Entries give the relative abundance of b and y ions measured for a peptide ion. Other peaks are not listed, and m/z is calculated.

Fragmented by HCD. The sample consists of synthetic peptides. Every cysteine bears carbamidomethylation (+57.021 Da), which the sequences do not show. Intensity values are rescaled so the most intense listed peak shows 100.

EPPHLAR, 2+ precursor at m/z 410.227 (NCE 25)
```
175.119 / 11 y1
246.156 / 25 y2
297.180 / 76 y5(2+)
345.706 / 59 y6(2+)
359.240 / 17 y3
496.299 / 20 y4
593.352 / 100 y5
```

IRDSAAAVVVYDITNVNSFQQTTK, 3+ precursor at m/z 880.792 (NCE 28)
```
147.113 / 22 y1
349.208 / 19 y3
392.719 / 26 b8(2+)
442.253 / 70 b9(2+)
477.267 / 13 y4
491.788 / 25 b10(2+)
605.325 / 17 y5
685.363 / 28 b7
784.431 / 68 b8
839.426 / 31 y7
883.500 / 82 b9
953.469 / 100 y8
982.568 / 67 b10
1052.537 / 26 y9
1145.631 / 19 b11
1166.580 / 36 y10
1260.658 / 33 b12
1267.628 / 46 y11
1495.739 / 19 y13
```

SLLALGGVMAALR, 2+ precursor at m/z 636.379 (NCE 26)
```
175.119 / 7 y1
201.123 / 27 b2
288.203 / 3 y2
314.207 / 26 b3
359.240 / 4 y3
385.245 / 33 b4
430.277 / 5 y4
444.260 / 4 y9(2+)
498.329 / 12 b5
536.321 / 9 y11(2+)
555.350 / 2 b6
561.318 / 11 y5
660.386 / 7 y6
711.440 / 3 b8
717.408 / 20 y7
774.429 / 100 y8
887.513 / 40 y9
958.550 / 33 y10
1071.634 / 7 y11
```

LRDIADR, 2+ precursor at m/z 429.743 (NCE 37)
```
175.119 / 100 y1
270.192 / 9 b2
290.146 / 4 y2
361.183 / 10 y3
373.201 / 6 y6(2+)
385.219 / 20 b3
474.267 / 26 y4
498.303 / 10 b4
569.341 / 13 b5
589.294 / 37 y5
684.367 / 33 b6
```

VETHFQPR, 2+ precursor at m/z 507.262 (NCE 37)
```
175.119 / 10 y1
229.118 / 23 b2
272.172 / 25 y2
330.166 / 1 b3
342.682 / 58 y5(2+)
393.206 / 21 y6(2+)
400.230 / 23 y3
457.728 / 6 y7(2+)
467.225 / 3 b4
547.299 / 100 y4
614.293 / 2 b5
684.358 / 31 y5
785.405 / 39 y6
914.448 / 11 y7
```

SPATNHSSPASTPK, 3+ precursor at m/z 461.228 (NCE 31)
```
147.113 / 10 y1
185.092 / 32 b2
244.166 / 42 y2
256.129 / 8 b3
300.671 / 32 y6(2+)
304.643 / 24 b6(2+)
345.213 / 4 y3
348.159 / 17 b7(2+)
357.177 / 4 b4
391.675 / 7 b8(2+)
440.201 / 4 b9(2+)
456.233 / 21 y9(2+)
471.220 / 5 b5
475.720 / 3 b10(2+)
503.282 / 6 y5
513.254 / 13 y10(2+)
563.778 / 30 y11(2+)
599.297 / 100 y12(2+)
600.335 / 48 y6
608.279 / 6 b6
647.823 / 29 y13(2+)
687.367 / 28 y7
695.311 / 6 b7
774.399 / 25 y8
782.343 / 6 b8
911.458 / 5 y9
```

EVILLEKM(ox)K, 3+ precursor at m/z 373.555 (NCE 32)
```
147.113 / 68 y1
229.118 / 11 b2
294.148 / 78 y2
332.689 / 62 y5(2+)
389.231 / 82 y6(2+)
422.243 / 60 y3
445.773 / 13 y7(2+)
551.286 / 90 y4
664.370 / 100 y5
777.454 / 23 y6
```

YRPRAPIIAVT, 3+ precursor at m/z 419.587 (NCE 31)
```
120.066 / 43 y1
219.134 / 2 y2
287.166 / 1 b4(2+)
320.172 / 4 b2
322.685 / 2 b5(2+)
371.211 / 2 b6(2+)
427.753 / 32 b7(2+)
484.295 / 71 b8(2+)
519.814 / 100 b9(2+)
569.348 / 11 b10(2+)
573.326 / 1 b4
854.500 / 4 b7
967.584 / 3 b8
1038.621 / 7 b9
```

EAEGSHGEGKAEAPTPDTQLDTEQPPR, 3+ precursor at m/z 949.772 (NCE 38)
```
175.119 / 28 y1
201.087 / 33 b2
272.172 / 12 y2
369.224 / 100 y3
497.283 / 59 y4
611.242 / 18 b6
626.326 / 18 y5
668.263 / 12 b7
727.373 / 98 y6
797.306 / 19 b8
842.400 / 74 y7
854.328 / 21 b9
955.484 / 62 y8
982.422 / 11 b10
1053.460 / 11 b11
1083.543 / 21 y9
1182.502 / 7 b12
1184.591 / 47 y10
1253.539 / 11 b13
1299.618 / 15 y11
1396.670 / 58 y12
1594.771 / 6 y14
```

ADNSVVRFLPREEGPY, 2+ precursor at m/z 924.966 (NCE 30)
```
182.081 / 1 y1
187.071 / 1 b2
279.134 / 10 y2
301.114 / 1 b3
336.155 / 5 y3
388.146 / 3 b4
487.215 / 2 b5
594.241 / 1 y5
628.349 / 5 b11(2+)
632.328 / 1 y10(2+)
681.862 / 1 y11(2+)
692.870 / 5 b12(2+)
731.396 / 1 y12(2+)
742.384 / 3 b7
757.392 / 26 b13(2+)
774.912 / 1 y13(2+)
785.902 / 3 b14(2+)
831.934 / 100 y14(2+)
834.429 / 3 b15(2+)
847.394 / 9 y7
889.447 / 2 y15(2+)
889.453 / 2 b8
960.479 / 3 y8
1002.537 / 9 b9
1107.547 / 5 y9
```

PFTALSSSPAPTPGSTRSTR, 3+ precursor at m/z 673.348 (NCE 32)
```
175.119 / 7 y1
245.128 / 32 b2
346.176 / 21 b3
363.199 / 1 y3
417.213 / 20 b4
431.230 / 4 y8(2+)
530.281 / 22 y10(2+)
530.297 / 22 b5
565.799 / 4 y11(2+)
614.326 / 54 y12(2+)
617.329 / 3 b6
620.347 / 1 y5
657.842 / 25 y13(2+)
701.358 / 44 y14(2+)
704.361 / 2 b7
744.874 / 100 y15(2+)
801.416 / 47 y16(2+)
828.423 / 3 b17(2+)
836.934 / 37 y17(2+)
861.454 / 4 y8
887.458 / 70 y18(2+)
888.446 / 24 b9
960.992 / 21 y19(2+)
962.501 / 3 y9
1059.554 / 4 y10
```

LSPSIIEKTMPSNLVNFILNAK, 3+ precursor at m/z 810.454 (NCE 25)
```
147.113 / 12 y1
201.123 / 42 b2
218.150 / 7 y2
298.176 / 14 b3
332.193 / 20 y3
385.208 / 11 b4
410.240 / 5 y7(2+)
445.277 / 21 y4
459.774 / 5 y8(2+)
498.292 / 14 b5
558.361 / 17 y5
611.376 / 7 b6
642.847 / 11 b12(2+)
665.380 / 57 y12(2+)
699.869 / 15 b13(2+)
705.429 / 20 y6
730.900 / 5 y13(2+)
740.419 / 6 b7
756.411 / 19 b14(2+)
805.945 / 16 b15(2+)
819.472 / 100 y7
845.471 / 5 y15(2+)
909.993 / 16 y16(2+)
918.541 / 60 y8
936.500 / 6 b17(2+)
966.535 / 35 y17(2+)
969.562 / 7 b9
1023.077 / 10 y18(2+)
1031.625 / 10 y9
1066.593 / 12 y19(2+)
1100.602 / 18 b10
1145.668 / 6 y10
1232.700 / 6 y11
1329.753 / 18 y12
```

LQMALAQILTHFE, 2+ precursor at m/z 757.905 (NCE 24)
```
148.060 / 1 y1
242.150 / 100 b2
295.129 / 9 y2
373.190 / 26 b3
432.188 / 17 y3
444.228 / 28 b4
444.235 / 28 y7(2+)
533.235 / 24 y4
536.295 / 1 y9(2+)
557.312 / 17 b5
571.814 / 1 y10(2+)
610.845 / 8 b11(2+)
628.349 / 13 b6
637.334 / 7 y11(2+)
646.320 / 29 y5
684.379 / 1 b12(2+)
701.363 / 5 y12(2+)
756.407 / 8 b7
759.404 / 17 y6
869.491 / 10 b8
887.462 / 23 y7
958.499 / 51 y8
982.575 / 5 b9
1071.583 / 30 y9
1083.623 / 2 b10
1142.620 / 29 y10
1220.682 / 3 b11
1273.661 / 56 y11
1367.750 / 1 b12
1401.719 / 1 y12
```

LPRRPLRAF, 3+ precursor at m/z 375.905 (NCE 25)
```
166.086 / 20 y1
211.144 / 2 b2
237.123 / 6 y2
262.177 / 100 b4(2+)
302.184 / 11 y5(2+)
367.245 / 5 b3
380.235 / 13 y6(2+)
393.224 / 6 y3
445.296 / 9 b7(2+)
506.812 / 22 y8(2+)
523.346 / 3 b4
603.361 / 69 y5
```